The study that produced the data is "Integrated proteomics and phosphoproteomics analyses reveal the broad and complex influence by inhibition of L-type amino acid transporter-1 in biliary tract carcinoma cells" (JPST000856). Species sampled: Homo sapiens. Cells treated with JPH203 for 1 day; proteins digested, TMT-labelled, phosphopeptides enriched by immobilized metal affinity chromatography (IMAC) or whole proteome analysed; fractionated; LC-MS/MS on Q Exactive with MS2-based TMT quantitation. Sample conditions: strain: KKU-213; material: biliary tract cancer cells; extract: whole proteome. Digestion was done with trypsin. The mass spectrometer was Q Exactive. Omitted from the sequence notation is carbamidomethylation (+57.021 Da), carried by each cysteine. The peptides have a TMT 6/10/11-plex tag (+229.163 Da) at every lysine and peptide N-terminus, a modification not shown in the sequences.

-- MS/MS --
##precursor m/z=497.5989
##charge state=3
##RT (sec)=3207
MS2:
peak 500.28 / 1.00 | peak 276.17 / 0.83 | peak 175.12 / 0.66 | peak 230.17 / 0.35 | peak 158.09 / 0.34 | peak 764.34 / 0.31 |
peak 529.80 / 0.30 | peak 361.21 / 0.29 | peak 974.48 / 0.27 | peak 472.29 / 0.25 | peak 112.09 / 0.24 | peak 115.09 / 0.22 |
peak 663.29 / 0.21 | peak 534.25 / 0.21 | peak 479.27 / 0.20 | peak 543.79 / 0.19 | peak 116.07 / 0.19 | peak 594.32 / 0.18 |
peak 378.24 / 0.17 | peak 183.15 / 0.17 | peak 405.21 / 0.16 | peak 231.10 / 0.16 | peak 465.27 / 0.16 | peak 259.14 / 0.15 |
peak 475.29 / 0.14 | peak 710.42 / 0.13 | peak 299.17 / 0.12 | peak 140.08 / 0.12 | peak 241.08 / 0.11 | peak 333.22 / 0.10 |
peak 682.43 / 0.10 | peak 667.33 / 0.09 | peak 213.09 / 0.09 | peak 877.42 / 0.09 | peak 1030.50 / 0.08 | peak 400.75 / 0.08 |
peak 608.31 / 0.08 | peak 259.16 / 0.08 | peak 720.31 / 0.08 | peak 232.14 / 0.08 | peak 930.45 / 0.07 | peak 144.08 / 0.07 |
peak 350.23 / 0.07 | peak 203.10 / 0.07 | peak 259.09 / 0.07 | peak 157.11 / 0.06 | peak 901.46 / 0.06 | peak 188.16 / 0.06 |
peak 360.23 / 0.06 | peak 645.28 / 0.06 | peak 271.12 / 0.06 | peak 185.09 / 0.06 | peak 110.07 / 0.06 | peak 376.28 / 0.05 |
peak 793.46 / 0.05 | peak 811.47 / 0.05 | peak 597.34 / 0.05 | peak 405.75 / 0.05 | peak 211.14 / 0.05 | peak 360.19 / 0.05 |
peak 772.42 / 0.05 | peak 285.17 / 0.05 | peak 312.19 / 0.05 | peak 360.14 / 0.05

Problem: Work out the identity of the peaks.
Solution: y1 +R = 175.12, y2 +T = 276.17, y3 +E = 405.21, y4 +E = 534.25, y5 +E = 663.29, y6 +T = 764.34, y7 +L = 877.42, y8 +P = 974.48, b1 +M = 361.21, b2^2 +R = 259.16, b6^2 = 479.27, b7^2 +E = 543.79, b8^2 +E = 608.31, y1-H2O = 157.11, y1-NH3 = 158.09, y2-NH3 = 259.14, y5-H2O = 645.28, b2-NH3 = 500.28, b3-NH3 = 597.34, b3-NH3^2 = 299.17, b4-NH3 = 710.42, b5-NH3 = 811.47, b5-H2O^2 = 405.75, a1 = 333.22, int(PL-CO) = 183.15, int(TE-CO) = 203.10, int(PL) = 211.14, int(TE-H2O) = 213.09, int(TE) = 231.10, int(EE-H2O) = 241.08, int(EE) = 259.09, int(PLT) = 312.19, int(TEE) = 360.14, Imm-R-NH3 = 112.09, intact tag = 230.17

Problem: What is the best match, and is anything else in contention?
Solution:
1. MRPLTEEETR	confident

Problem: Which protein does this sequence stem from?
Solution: 60S ribosome subunit biogenesis protein NIP7 homolog (NIP7, Q9Y221), residues 1 to 10.

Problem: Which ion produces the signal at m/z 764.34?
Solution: The ion at m/z 764.34 is y6, corresponding to the last 6 residues (TEEETR), charge 1+.

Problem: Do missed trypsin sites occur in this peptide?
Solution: No missed cleavages.